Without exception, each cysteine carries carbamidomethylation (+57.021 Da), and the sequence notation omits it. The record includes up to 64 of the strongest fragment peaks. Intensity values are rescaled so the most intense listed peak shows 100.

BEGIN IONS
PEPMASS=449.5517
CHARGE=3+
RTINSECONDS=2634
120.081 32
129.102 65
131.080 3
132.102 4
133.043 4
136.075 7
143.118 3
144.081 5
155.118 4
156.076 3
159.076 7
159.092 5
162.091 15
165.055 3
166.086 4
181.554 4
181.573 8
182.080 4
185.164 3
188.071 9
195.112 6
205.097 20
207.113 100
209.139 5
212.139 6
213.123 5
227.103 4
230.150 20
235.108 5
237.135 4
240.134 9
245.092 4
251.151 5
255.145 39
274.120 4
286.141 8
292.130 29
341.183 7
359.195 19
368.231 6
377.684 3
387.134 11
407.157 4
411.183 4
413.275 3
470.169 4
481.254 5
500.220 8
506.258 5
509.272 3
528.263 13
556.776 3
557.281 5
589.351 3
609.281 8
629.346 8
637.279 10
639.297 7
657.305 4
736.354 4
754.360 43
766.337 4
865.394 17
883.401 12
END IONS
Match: SFTKEPECIHV [almost certain]
Mods: only the fixed ones; Chemical formula: C59H91N15O19S; Theoretical neutral mass: 1345.6336 Da; Error: -0.3 ppm; Bonds covered: 8 of 10; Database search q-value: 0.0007; Protein match: Heat shock 70 kDa protein 12A (HSPA12A, O43301); Position in protein: 73-83; Organism: Homo sapiens; Termini: one end was not made by the enzyme; Stretches of unproven order: S1-F2, H10-V11
Annotation:
y2 255.145
y3 368.231
y4 528.263
y5 657.305
y6 754.360
y6++ 377.684
y7 883.401
y8++ 506.258
y9++ 556.776
b2 235.108
y2-H2O 237.135
y5-H2O 639.297
y6-H2O 736.354
y7-H2O 865.394
a2 207.113
TK-H2O internal 212.139
EP internal 227.103
TK internal 230.150
IH internal 251.151
TKE-H2O internal 341.183
TKE internal 359.195
PEC internal 387.134
CIH internal 411.183
PECI internal 500.220
PECIH internal 637.279
F immonium 120.081
C(cam) immonium 133.043

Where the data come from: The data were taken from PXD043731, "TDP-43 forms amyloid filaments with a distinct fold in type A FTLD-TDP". Sample species: Homo sapiens. The proteins were cleaved with chymotrypsin. Precursors were fragmented using HCD; instrument: Orbitrap Eclipse.